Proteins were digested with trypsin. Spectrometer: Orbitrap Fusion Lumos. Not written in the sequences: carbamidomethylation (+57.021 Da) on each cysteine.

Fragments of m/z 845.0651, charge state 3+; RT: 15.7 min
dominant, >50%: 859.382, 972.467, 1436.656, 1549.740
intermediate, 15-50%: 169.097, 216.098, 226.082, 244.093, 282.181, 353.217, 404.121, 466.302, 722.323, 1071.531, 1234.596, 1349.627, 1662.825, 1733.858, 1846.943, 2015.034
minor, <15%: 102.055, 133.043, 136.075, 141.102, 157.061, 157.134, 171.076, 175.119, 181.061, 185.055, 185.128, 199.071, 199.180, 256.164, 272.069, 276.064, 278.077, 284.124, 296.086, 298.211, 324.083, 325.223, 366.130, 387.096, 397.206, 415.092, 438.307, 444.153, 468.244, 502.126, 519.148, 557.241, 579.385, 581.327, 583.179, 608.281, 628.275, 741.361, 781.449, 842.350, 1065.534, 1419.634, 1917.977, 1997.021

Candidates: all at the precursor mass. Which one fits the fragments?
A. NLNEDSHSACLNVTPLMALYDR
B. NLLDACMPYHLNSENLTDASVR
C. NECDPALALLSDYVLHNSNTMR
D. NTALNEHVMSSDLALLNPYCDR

C

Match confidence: near certain, 99%
Matched peaks:
175.119: y1
608.281: y5
722.323: y6
859.382: y7
972.467: y8
1071.531: y9
1234.596: y10
1349.627: y11
1436.656: y12
1549.740: y13
1662.825: y14
1733.858: y15
1846.943: y16
1917.977: y17
2015.034: y18
1065.534: y19++
244.093: b2
404.121: b3
519.148: b4
842.350: y7-NH3
1419.634: y12-NH3
1997.021: y18-H2O
226.082: b2-H2O
387.096: b3-NH3
502.126: b4-NH3
216.098: a2
141.102: int(PA-CO)
157.134: int(AL-CO)
169.097: int(PA)
185.128: int(AL)
256.164: int(ALA)
276.064: int(CD)
282.181: int(PAL)
284.124: int(DPA)
298.211: int(LAL)
353.217: int(PALA)
366.130: int(SDY)
397.206: int(DPAL)
444.153: int(CDPA)
466.302: int(PALAL)
579.385: int(PALALL)
102.055: immonium E
133.043: immonium C(cam)
136.075: immonium Y